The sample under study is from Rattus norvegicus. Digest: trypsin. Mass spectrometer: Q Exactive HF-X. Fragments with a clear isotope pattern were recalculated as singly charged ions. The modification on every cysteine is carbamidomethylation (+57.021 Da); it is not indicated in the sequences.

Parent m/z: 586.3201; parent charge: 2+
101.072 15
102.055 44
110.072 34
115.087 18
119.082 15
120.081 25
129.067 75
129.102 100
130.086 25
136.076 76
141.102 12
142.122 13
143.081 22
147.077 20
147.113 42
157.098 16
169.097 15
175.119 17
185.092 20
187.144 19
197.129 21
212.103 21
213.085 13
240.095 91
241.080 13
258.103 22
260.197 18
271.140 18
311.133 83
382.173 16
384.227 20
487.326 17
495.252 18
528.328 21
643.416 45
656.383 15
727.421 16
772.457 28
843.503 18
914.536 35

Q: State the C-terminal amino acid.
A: Residue: lysine (K).

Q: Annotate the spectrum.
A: 147.113 y1; 260.197 y2; 487.326 y4; 643.416 y6; 772.457 y7; 843.503 y8; 914.536 y9; 129.102 y1-H2O; 130.086 y1-NH3; 240.095 b2-H2O; 241.080 b2-NH3; 311.133 b3-H2O; 382.173 b4-H2O; 102.055 a1; 115.087 internal AA-CO; 143.081 internal AA; 157.098 internal GV; 271.140 internal QAA; 384.227 internal GVNL; 101.072 immonium Q

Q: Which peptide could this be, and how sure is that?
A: {"EQAAEGVNLIK": "secure, 99%"}

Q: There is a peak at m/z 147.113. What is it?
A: That's y1 at m/z 147.113, in other words the last residue (K), charge 1+.

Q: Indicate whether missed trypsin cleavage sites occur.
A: It has none.